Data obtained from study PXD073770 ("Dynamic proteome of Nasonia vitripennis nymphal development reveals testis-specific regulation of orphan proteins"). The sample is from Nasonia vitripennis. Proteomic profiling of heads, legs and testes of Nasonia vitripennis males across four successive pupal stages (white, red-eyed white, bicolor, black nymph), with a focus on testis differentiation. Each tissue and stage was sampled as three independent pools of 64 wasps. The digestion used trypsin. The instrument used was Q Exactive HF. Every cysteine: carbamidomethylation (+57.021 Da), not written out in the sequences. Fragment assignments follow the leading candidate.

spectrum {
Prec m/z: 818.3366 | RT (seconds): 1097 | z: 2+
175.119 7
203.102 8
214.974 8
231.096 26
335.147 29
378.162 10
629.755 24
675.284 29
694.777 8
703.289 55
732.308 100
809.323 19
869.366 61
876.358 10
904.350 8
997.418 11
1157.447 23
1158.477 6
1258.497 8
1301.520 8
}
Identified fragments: 175.119 (y1), 335.147 (y2), 675.284 (y5), 732.308 (y6), 869.366 (y7), 997.418 (y8), 1157.447 (y9), 1258.497 (y10), 629.755 (y10²⁺), 703.289 (y11²⁺), 231.096 (b2), 378.162 (b3), 904.350 (b7), 1301.520 (b11), 694.777 (y11-NH3²⁺), 203.102 (a2), 876.358 (a7), 809.323 (prec-H2O²⁺)
Best hit: TEFTCQHGPNECR
Conf.: 99%
Runners-up: none
Modifications: only the fixed ones
Backbone bonds with an ion: 9 of 12
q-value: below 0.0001
Source protein: Gamma-interferon inducible lysosomal thiol reductase (100117923, A0A7M7LLQ4)
Protein positions: 79-91
Neutral mass: 1634.659 Da